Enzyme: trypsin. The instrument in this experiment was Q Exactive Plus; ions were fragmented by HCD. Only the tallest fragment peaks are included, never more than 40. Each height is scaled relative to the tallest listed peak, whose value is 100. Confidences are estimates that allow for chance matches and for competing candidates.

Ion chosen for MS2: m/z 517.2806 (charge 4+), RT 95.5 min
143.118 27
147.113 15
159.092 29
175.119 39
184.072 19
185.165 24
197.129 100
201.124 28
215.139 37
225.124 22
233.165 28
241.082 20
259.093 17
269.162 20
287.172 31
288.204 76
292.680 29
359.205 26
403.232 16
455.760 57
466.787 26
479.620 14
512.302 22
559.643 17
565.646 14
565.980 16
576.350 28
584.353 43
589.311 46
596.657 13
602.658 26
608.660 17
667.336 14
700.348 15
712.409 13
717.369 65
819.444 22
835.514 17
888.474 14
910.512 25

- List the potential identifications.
  ELEEEWVKLPTGAPKPSR, 99%

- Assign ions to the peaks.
  - y_9++, 455.760
- y_5, 584.353
- y_1, 175.119
- a_2, 215.139
- y_5++, 292.680
- W immonium, 159.092
- y_11++, 576.350
- y_3, 359.205
- y_9, 910.512
- y_10++, 512.302
- b_2-H2O, 225.124
- y_16+++, 608.660
- y_15+++ M+1, 565.980
- y_15+++, 565.646
- y_13+++, 479.620
- y_7, 712.409